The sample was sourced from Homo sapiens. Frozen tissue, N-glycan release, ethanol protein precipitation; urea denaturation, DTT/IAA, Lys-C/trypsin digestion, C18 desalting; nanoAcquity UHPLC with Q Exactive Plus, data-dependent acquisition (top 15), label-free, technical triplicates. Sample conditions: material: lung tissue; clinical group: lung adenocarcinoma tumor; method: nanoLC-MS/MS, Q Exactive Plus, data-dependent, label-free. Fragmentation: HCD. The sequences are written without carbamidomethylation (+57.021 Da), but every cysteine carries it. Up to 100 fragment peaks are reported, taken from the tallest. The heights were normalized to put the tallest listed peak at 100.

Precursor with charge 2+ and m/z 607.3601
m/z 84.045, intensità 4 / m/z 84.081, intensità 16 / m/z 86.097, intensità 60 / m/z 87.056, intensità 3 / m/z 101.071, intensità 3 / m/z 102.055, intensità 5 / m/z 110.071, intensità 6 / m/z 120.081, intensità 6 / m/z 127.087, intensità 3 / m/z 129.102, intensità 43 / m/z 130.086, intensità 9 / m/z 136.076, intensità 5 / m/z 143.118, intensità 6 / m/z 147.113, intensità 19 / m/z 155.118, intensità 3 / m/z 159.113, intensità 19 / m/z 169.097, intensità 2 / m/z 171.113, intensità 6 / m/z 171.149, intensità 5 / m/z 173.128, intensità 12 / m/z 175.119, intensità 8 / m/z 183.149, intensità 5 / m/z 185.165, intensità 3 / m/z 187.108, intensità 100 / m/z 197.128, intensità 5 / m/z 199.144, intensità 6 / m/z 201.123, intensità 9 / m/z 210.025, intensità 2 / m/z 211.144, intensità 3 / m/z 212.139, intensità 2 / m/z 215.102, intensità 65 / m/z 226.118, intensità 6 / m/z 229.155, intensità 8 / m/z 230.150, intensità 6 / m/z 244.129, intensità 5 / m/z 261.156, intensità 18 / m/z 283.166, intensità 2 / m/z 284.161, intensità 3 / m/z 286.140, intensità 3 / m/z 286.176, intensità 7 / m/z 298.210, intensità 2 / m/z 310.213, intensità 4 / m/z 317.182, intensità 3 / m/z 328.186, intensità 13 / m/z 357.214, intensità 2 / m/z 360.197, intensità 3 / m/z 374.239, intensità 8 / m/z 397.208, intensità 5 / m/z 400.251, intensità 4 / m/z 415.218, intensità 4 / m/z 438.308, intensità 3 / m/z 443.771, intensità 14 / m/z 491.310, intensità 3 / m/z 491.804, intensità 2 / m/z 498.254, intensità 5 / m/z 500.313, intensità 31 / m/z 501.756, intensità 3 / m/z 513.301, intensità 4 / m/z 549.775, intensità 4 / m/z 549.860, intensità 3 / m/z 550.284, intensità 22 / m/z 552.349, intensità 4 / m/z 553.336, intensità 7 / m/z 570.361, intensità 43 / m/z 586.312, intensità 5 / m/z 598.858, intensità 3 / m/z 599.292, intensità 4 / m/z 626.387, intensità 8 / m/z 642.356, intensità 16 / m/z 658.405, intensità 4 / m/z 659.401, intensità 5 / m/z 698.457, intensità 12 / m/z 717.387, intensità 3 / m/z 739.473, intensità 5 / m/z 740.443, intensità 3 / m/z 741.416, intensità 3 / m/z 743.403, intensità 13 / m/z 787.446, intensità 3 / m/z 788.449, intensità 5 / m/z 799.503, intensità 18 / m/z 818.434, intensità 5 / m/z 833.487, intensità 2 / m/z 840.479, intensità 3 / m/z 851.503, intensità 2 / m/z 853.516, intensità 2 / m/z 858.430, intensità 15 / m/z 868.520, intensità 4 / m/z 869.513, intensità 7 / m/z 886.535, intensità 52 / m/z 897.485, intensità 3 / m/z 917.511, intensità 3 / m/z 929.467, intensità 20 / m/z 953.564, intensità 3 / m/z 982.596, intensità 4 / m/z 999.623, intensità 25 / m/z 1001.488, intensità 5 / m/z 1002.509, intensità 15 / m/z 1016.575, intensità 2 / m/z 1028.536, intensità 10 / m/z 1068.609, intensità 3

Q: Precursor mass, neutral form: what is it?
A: In daltons, 1212.706, from (m/z − 1.00728) × 2.

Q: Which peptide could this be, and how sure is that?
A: DVLSTKPVLNK
Certainty: 0.99

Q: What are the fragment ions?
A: 147.113: y1 | 261.156: y2 | 374.239: y3 | 570.361: y5 | 698.457: y6 | 799.503: y7 | 400.251: y7²⁺ | 886.535: y8 | 443.771: y8²⁺ | 999.623: y9 | 500.313: y9²⁺ | 215.102: b2 | 328.186: b3 | 415.218: b4 | 741.416: b7 | 840.479: b8 | 953.564: b9 | 129.102: y1-H2O | 130.086: y1-NH3 | 244.129: y2-NH3 | 357.214: y3-NH3 | 553.336: y5-NH3 | 868.520: y8-H2O | 869.513: y8-NH3 | 982.596: y9-NH3 | 491.310: y9-H2O²⁺ | 491.804: y9-NH3²⁺ | 397.208: b4-H2O | 498.254: b5-H2O | 187.108: a2 | 173.128: int LS-CO | 197.128: int PV | 201.123: int LS | 212.139: int TK-H2O | 230.150: int TK | 310.213: int PVL | 317.182: int STK | 438.308: int KPVL | 84.081: K-NH3 immonium | 86.097: L/I immonium | 87.056: N immonium

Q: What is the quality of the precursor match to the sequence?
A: Error -1.8 ppm vs. calculated m/z 607.3612.

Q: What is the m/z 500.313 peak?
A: m/z 500.313 corresponds to y9²⁺, i.e. the last 9 residues (LSTKPVLNK), charge 2+.

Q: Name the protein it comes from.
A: Acid ceramidase (ASAH1, Q13510), residues 356 to 366.

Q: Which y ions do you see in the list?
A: y1, y2, y3, y5, y6, y7, y8 and y9.